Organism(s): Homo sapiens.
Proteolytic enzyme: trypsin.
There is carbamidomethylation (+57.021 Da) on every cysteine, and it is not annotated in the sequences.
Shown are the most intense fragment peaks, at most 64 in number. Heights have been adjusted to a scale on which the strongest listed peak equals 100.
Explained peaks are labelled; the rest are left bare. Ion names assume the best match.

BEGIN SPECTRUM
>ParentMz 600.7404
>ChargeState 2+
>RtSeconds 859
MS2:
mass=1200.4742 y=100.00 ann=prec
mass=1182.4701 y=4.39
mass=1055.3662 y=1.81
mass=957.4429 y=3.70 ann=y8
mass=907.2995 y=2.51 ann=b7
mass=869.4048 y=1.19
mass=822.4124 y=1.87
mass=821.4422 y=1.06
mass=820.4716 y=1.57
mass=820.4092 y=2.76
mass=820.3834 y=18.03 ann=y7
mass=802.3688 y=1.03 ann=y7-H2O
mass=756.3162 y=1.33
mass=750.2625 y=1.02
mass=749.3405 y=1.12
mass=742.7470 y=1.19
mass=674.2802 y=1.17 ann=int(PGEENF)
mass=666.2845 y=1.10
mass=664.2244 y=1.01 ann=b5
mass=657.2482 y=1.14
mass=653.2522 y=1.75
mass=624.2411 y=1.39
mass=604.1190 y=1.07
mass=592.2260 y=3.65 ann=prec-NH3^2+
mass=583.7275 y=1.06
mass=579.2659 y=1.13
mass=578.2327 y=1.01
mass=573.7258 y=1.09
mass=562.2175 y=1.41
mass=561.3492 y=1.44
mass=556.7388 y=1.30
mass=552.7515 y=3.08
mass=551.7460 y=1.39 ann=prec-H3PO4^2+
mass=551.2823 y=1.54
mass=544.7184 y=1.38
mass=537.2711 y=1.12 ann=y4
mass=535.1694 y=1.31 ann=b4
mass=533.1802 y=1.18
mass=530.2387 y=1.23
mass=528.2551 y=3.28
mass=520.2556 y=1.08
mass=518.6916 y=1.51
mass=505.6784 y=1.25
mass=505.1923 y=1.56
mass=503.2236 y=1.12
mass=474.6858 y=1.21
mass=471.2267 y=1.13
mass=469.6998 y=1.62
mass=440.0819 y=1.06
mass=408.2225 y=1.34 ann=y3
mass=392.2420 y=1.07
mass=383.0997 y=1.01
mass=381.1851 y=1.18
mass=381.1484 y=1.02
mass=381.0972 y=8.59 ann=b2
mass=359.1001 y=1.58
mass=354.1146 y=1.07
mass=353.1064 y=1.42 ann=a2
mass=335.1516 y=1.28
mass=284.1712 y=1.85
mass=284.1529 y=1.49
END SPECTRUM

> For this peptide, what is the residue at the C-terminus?
It is lysine (K).

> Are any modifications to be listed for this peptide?
Yes. On the peptide: phosphorylation on Y1.

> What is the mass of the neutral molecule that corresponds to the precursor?
First m/z − 1.00728, then × 2: 1199.466 Da.

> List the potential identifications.
Y[Phospho]HPGEENFK (confident, 99%)